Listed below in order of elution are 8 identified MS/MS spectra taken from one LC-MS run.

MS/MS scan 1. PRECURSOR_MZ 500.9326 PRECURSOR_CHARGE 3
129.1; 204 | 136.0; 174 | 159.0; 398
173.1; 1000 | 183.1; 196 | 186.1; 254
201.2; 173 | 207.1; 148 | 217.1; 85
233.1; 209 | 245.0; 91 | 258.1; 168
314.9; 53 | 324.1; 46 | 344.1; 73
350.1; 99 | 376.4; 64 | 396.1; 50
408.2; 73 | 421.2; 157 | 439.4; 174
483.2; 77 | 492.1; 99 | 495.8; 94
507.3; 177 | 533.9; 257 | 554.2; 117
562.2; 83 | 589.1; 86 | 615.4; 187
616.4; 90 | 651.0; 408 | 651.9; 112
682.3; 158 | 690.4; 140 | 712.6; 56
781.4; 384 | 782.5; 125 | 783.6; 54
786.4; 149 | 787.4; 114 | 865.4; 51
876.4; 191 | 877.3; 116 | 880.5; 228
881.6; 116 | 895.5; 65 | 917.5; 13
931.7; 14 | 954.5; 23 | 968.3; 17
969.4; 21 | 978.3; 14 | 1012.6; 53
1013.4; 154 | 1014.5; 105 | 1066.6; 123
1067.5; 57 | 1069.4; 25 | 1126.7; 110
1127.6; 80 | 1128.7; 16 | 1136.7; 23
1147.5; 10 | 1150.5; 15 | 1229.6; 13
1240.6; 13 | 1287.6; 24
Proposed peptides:
1. SLAYWVVKDYTR (confidence 99%)
Bonds covered: 8 of 11
Neutral mass: 1499.776 Da
Peak annotations:
439.4: y3
554.2: y4
682.3: y5
781.4: y6
880.5: y7
1066.6: y8
533.9: y8^2+
1229.6: y9
615.4: y9^2+
651.0: y10^2+
201.2: b2
258.1: y2-H2O
421.2: y3-H2O
183.1: b2-H2O
173.1: a2
136.0: Y immonium
159.0: W immonium
782.5: y6 isotope
881.6: y7 isotope
1067.5: y8 isotope

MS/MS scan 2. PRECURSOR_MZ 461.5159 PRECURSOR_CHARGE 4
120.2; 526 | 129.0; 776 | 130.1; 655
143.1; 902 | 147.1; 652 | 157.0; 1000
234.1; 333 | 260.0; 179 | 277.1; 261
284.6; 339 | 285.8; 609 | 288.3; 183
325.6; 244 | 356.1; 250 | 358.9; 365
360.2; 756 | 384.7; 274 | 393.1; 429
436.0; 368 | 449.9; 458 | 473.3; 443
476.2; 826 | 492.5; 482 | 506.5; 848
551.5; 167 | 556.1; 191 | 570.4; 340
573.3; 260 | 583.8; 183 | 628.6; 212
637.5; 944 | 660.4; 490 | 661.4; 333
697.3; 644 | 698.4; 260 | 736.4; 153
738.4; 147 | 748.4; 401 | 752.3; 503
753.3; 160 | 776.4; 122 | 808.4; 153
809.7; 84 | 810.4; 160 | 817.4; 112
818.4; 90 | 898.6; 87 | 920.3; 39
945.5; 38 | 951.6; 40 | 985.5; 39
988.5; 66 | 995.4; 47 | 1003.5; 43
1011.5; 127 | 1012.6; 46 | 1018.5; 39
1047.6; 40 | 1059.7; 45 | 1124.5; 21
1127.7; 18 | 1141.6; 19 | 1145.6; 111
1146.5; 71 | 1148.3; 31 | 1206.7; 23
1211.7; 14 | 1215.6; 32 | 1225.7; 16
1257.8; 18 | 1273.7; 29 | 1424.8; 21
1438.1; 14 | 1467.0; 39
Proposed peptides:
1. KGTLNRDLLFDPLGGVK (confidence 90%)
Bonds covered: 7 of 16
Neutral mass: 1842.034 Da
Peak annotations:
147.1: y1
360.2: y4
473.3: y5
570.4: y6
285.8: y6^2+
945.5: y9
393.1: b7^2+
898.6: b8
449.9: b8^2+
1011.5: b9
506.5: b9^2+
1273.7: b11
637.5: b11^2+
129.0: y1-H2O
120.2: F immonium
1012.6: b9 isotope

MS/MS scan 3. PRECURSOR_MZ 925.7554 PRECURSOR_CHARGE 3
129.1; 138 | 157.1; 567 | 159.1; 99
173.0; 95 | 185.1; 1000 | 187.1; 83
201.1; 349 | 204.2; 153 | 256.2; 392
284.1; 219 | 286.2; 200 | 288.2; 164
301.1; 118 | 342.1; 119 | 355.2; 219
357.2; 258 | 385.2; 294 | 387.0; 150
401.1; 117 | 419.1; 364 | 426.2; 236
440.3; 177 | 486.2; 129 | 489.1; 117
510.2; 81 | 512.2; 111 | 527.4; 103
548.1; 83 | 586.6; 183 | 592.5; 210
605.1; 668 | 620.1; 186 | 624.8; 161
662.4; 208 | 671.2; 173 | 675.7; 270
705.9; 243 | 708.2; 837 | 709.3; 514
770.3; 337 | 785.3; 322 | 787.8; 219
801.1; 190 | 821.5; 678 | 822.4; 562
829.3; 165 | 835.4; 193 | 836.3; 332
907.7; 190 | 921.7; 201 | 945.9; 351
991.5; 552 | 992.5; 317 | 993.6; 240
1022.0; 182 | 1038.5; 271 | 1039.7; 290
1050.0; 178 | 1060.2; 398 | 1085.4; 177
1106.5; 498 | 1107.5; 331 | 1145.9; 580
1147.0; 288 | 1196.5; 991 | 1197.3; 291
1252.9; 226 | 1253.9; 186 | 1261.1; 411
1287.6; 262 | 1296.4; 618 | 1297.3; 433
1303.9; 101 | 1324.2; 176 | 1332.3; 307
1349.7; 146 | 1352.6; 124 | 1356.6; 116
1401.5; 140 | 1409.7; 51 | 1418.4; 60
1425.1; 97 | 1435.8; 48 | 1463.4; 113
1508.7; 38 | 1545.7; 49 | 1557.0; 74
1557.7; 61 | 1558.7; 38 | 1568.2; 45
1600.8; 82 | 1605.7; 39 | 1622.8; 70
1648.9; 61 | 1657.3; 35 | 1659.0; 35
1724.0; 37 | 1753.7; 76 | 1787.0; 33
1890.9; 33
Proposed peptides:
1. LAAETSQGQHMGTDELDGLLCGETNGK (confidence 99%)
Bonds covered: 14 of 26
Neutral mass: 2774.244 Da
Peak annotations:
204.2: y2
419.1: y4
548.1: y5
605.1: y6
708.2: y7
821.5: y8
991.5: y10
1106.5: y11
1145.9: y22^2+
1196.5: y23^2+
1296.4: y25^2+
185.1: b2
256.2: b3
385.2: b4
486.2: b5
512.2: b10^2+
835.4: b16^2+
921.7: b18^2+
129.1: y1-H2O
187.1: y2-NH3
301.1: y3-NH3
1409.7: b14-H2O
157.1: a2
357.2: a4
992.5: y10 isotope
1107.5: y11 isotope

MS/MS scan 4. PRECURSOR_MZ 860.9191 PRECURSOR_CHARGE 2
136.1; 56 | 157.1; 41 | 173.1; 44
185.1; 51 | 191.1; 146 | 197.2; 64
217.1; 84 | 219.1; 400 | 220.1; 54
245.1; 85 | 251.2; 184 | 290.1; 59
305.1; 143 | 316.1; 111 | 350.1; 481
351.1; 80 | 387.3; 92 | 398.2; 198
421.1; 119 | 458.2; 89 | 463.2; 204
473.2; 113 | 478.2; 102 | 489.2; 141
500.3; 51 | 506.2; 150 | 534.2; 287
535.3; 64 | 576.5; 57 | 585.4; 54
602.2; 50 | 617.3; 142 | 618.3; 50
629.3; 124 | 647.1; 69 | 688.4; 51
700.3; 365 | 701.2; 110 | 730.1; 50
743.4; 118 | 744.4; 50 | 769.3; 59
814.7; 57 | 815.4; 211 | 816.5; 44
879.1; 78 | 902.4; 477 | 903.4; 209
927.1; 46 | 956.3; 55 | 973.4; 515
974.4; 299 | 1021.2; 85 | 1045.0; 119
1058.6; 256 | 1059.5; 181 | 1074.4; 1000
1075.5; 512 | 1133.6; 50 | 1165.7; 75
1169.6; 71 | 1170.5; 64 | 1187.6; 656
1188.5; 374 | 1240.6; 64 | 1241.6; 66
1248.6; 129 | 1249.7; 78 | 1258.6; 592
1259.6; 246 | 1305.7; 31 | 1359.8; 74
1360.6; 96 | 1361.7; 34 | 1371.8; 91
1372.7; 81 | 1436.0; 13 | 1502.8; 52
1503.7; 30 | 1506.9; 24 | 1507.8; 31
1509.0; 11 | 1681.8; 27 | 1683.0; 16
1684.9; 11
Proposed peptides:
1. AFMLALTASDARGPNAD (confidence 99%)
Bonds covered: 11 of 16
Neutral mass: 1719.824 Da
Peak annotations:
473.2: y5
700.3: y7
815.4: y8
902.4: y9
973.4: y10
1074.4: y11
1187.6: y12
1258.6: y13
1371.8: y14
1502.8: y15
219.1: b2
350.1: b3
463.2: b4
534.2: b5
1248.6: b12
1305.7: b13
956.3: y10-NH3
478.2: y10-H2O^2+
1169.6: y12-H2O
585.4: y12-H2O^2+
1240.6: y13-H2O
1241.6: y13-NH3
191.1: a2
506.2: a5
629.3: y6 or b6-H2O
351.1: b3 isotope
535.3: b5 isotope
701.2: y7 isotope
816.5: y8 isotope
903.4: y9 isotope
974.4: y10 isotope
1075.5: y11 isotope
1188.5: y12 isotope
1249.7: b12 isotope
1259.6: y13 isotope
1372.7: y14 isotope
1503.7: y15 isotope

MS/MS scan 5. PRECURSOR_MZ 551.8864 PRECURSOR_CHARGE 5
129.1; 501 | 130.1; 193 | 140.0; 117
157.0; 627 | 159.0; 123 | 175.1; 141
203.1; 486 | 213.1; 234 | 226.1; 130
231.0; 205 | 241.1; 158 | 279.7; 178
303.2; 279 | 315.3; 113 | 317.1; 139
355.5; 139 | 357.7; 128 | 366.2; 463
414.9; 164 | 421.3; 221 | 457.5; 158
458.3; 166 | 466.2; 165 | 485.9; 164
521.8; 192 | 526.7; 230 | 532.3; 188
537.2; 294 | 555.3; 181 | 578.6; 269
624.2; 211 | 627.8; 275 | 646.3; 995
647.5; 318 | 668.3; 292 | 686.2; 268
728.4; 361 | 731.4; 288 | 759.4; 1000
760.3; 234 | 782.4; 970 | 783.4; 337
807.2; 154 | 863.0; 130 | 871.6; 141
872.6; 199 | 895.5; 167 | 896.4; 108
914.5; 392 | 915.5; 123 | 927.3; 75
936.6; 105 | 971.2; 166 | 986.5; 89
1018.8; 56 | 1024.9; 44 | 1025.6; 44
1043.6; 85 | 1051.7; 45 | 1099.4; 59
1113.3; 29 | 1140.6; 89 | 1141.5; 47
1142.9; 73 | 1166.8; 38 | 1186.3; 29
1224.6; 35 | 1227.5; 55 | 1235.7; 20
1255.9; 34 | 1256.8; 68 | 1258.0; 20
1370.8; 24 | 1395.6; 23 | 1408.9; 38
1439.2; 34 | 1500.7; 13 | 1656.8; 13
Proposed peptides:
1. TEQEDVLAKELEDVNKWGLHVFR (confidence 99%)
Bonds covered: 14 of 22
Neutral mass: 2754.396 Da
Peak annotations:
175.1: y1
421.3: y3
279.7: y4^2+
728.4: y6
914.5: y7
521.8: y8^2+
1255.9: y10
1370.8: y11
686.2: y11^2+
807.2: y13^2+
871.6: y14^2+
624.2: y15^3+
971.2: y16^2+
231.0: b2
1256.8: b11
1500.7: b13
1099.4: b19^2+
157.0: y1-H2O
213.1: b2-H2O
203.1: a2
986.5: a9
159.0: W immonium
915.5: y7 isotope
1258.0: b11 isotope

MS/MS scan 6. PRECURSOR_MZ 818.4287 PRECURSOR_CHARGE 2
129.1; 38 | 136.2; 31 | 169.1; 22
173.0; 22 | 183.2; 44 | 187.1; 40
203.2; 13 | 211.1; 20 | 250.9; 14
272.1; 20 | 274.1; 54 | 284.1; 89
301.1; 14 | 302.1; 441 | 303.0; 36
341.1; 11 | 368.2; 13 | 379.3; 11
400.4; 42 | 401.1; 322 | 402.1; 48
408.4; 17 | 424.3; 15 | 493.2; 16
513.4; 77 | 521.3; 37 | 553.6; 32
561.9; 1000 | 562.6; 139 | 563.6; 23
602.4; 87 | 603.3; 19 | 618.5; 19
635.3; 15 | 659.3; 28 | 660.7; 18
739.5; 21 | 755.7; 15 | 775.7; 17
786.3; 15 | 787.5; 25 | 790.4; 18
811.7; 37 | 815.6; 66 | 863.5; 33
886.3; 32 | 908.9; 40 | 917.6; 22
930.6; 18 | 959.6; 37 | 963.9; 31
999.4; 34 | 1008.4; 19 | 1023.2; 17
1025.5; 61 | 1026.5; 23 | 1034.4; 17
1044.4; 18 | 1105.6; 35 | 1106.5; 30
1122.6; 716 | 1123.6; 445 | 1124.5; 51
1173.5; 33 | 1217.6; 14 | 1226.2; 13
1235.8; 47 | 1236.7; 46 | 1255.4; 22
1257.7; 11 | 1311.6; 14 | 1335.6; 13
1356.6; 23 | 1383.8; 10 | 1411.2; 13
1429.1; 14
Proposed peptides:
1. DWVIPPINVPENSR (confidence 90%)
Bonds covered: 6 of 13
Neutral mass: 1634.843 Da
Peak annotations:
602.4: y5
815.6: y7
1025.5: y9
513.4: y9^2+
1122.6: y10
561.9: y10^2+
1235.8: y11
302.1: b2
401.1: b3
1105.6: y10-NH3
284.1: b2-H2O
917.6: b8-H2O
1356.6: b12-H2O
274.1: a2
402.1: b3 isotope
603.3: y5 isotope
1026.5: y9 isotope
1106.5: y10-NH3 isotope
1123.6: y10 isotope
1236.7: y11 isotope

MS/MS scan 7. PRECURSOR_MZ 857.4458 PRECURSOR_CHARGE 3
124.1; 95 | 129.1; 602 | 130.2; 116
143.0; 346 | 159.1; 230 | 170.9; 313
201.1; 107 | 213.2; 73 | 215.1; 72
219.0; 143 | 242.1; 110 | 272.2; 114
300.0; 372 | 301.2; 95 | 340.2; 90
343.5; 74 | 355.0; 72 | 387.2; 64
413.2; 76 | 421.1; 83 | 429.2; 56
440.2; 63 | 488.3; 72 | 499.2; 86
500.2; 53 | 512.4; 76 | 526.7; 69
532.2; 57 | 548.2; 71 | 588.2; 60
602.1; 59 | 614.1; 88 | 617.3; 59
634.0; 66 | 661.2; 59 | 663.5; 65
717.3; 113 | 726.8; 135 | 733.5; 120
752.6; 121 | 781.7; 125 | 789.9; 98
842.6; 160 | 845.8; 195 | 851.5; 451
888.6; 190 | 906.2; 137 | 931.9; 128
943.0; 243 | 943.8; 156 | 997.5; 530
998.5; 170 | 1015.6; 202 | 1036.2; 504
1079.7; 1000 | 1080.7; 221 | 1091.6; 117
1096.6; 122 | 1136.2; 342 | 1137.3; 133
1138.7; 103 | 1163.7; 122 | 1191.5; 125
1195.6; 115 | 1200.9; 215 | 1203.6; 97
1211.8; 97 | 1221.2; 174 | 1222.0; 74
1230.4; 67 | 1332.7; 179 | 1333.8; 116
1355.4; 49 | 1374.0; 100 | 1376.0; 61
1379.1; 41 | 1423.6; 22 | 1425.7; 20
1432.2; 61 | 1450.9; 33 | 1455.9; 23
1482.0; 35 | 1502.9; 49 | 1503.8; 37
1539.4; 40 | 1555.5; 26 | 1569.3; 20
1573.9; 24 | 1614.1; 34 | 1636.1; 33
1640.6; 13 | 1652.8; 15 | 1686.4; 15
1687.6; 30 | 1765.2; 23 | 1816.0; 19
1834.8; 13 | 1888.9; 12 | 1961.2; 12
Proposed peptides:
1. AVEISGEGDPLGIHVVPFFSSLSGR (confidence 90%)
Bonds covered: 10 of 24
Neutral mass: 2569.316 Da
Peak annotations:
997.5: y9
499.2: y9^2+
1096.6: y10
1195.6: y11
1332.7: y12
1502.9: y14
943.0: y18^2+
1036.2: y20^2+
1079.7: y21^2+
1136.2: y22^2+
1200.9: y23^2+
170.9: b2
300.0: b3
413.2: b4
1573.9: b16
215.1: y2-NH3
588.2: y6-H2O
1191.5: y23-H2O^2+
1652.8: b17-H2O
143.0: a2
272.2: a3
851.5: precursor-H2O^3+
998.5: y9 isotope
1333.8: y12 isotope
1503.8: y14 isotope

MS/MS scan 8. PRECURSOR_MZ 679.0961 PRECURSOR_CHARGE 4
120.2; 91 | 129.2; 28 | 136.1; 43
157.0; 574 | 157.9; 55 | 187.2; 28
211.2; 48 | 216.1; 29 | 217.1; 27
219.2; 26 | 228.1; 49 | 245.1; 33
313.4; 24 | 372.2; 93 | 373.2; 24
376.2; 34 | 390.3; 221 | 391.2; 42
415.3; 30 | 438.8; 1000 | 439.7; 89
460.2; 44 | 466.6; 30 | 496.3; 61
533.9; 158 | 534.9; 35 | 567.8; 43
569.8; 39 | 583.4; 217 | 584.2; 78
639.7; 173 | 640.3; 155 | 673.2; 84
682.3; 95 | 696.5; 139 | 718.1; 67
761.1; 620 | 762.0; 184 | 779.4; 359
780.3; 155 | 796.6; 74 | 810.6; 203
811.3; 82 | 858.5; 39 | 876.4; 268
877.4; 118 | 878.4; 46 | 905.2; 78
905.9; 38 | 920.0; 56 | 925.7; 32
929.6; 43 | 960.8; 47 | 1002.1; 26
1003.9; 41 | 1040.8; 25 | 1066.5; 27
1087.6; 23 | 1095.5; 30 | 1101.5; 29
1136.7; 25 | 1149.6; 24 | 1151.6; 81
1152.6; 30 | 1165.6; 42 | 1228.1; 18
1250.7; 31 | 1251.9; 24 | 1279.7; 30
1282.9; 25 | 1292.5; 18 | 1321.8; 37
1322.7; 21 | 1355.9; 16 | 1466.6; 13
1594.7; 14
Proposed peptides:
1. YAHLSDELHVLIEVFAPPGEAYSR (confidence 99%)
Bonds covered: 12 of 23
Neutral mass: 2712.355 Da
Peak annotations:
496.3: y4
313.4: y5^2+
682.3: y6
779.4: y7
390.3: y7^2+
876.4: y8
438.8: y8^2+
372.2: b3
1066.5: b9
533.9: b9^2+
1165.6: b10
583.4: b10^2+
640.3: b11^2+
696.5: b12^2+
761.1: b13^2+
810.6: b14^2+
157.0: y1-H2O
245.1: y2-NH3
858.5: y8-H2O
1250.7: a11
120.2: F immonium
373.2: b3 isotope
780.3: y7 isotope
877.4: y8 isotope

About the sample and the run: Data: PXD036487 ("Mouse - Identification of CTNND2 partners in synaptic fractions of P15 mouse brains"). Taxonomy: Mus musculus. The sample: strain: Swiss; material: brain synaptic membrane fraction; time: postnatal day 15. Proteins were proteolysed with trypsin. Mass spectrometer: Orbitrap Fusion. Fragmentation method: HCD. Expect fragment mass errors of up to 0.5 m/z.